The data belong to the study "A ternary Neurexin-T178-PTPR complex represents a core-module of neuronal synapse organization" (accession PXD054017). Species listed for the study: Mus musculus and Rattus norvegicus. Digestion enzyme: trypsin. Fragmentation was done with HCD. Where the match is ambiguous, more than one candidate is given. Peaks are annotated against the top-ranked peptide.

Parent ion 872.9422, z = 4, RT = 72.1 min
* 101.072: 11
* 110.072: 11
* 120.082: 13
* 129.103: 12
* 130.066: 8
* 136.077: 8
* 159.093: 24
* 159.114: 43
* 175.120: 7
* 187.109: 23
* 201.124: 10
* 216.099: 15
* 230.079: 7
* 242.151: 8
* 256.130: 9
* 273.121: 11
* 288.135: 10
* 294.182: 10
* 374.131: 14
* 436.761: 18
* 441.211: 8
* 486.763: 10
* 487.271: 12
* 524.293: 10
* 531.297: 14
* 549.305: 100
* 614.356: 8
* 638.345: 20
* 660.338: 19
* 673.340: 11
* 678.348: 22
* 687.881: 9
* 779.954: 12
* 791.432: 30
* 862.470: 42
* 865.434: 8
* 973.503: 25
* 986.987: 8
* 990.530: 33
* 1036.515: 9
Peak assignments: 294.182 [y(2)], 549.305 [y(5)], 678.348 [y(6)], 791.432 [y(7)], 862.470 [y(8)], 990.530 [y(9)], 187.109 [b(2)], 129.103 [y(1)-H2O], 531.297 [y(5)-H2O], 660.338 [y(6)-H2O], 973.503 [y(9)-NH3], 486.763 [y(9)-H2O²⁺], 256.130 [b(3)-H2O], 441.211 [b(5)-H2O], 159.114 [a(2)], 201.124 [int SL], 216.099 [int SQ], 230.079 [int ND], 242.151 [int IQ], 273.121 [int SQG], 288.135 [int TW], 374.131 [int SGND], 101.072 [imm. Q], 110.072 [imm. H], 120.082 [imm. F], 159.093 [imm. W]
Proposed peptides:
- SVSQGLTWTWSSLHTLDLSGNDIQAIEPGTFK, probability 90%
Chemical formula: C156H238N40O51; Precursor error: +3.9 ppm; Share of listed intensity explained: 78%; Bonds covered: 7 of 31; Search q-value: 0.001; Neutral mass: 3487.740 Da; Residues whose order the peaks leave open: S1-V2, S3-I23, P28-T30, F31-K32